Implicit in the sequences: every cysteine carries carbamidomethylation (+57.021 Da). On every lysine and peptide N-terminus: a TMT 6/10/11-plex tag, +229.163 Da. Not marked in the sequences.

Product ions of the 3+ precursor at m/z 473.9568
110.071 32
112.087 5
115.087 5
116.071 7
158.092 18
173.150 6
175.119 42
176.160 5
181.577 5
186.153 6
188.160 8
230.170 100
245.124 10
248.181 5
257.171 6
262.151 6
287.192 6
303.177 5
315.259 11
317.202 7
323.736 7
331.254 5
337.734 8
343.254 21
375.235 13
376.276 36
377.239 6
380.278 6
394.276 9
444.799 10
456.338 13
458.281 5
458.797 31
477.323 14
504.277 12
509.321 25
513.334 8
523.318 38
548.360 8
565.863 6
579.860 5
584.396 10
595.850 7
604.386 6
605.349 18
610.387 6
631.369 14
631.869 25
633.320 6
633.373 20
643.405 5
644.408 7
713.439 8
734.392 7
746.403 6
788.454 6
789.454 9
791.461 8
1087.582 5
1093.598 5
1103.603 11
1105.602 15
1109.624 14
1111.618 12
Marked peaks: 230.17 (tag ion) | 175.12 (y1) | 523.32 (b5^2+) | 458.80 (b4^2+) | 158.09 (y1-NH3) | 375.24 (y3) | 504.28 (y4) | 245.12 (y2-NH3) | 394.28 (b3^2+) | 337.73 (b2^2+) | 317.20 (b1) | 746.40 (y6) | 633.32 (y5) | 262.15 (y2) | 112.09 (Imm-R-NH3) | 579.86 (b6^2+)
Sequences that fit:
1. SKLEELSR, high, 99%
Mods: only the fixed ones
Chemical formula: C56[13C]8H112N14[15N]2O19
Calculated monoisotopic mass: 1418.8499 Da
Intensity explained: 39%
Order not shown by the fragments: none

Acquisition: The sample was taken from Mus musculus. The peptides result from digestion with trypsin. The measurements used Orbitrap Eclipse as the mass spectrometer and HCD for fragmentation.